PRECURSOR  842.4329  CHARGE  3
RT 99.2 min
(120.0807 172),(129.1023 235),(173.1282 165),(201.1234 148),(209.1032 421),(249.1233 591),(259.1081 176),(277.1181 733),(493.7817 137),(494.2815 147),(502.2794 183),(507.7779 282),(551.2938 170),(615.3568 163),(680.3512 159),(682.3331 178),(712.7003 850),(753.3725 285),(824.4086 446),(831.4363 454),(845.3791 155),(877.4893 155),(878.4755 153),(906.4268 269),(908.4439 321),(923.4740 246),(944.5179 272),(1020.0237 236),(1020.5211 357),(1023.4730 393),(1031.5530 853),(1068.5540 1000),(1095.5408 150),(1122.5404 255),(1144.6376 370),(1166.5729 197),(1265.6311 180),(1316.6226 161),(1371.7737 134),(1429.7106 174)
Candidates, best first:
1. EFIPPWLNVLGHVDGAAEEYLR (good, 90%)
PTMs: none; Elemental formula: C118H173N29O33; Monoisotopic mass: 2524.2751 Da; Matched intensity: 45%; Bonds covered: 8 of 21; Protein match: PLA2c domain-containing protein (LOC127356989, A0A8C4P078); Residues: 282-303; Species: Dicentrarchus labrax
Interpreted peaks:
- 1068.55: y19++
- 712.70: y19+++
- 277.12: b2+
- 249.12: a2+
- 1023.47: y9+
- 1020.52: y18++ iso1
- 908.44: y8+
- 1122.54: y10+
- 1020.02: y18++
- 259.11: b2-H2O+
- 1429.71: y13+
- 120.08: imm F
- 1316.62: y12+

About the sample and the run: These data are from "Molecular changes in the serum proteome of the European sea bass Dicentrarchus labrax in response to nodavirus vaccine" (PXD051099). The sample comes from Dicentrarchus labrax. Experimental condition: material: blood serum. The protease used was trypsin. Run on Orbitrap Exploris 480.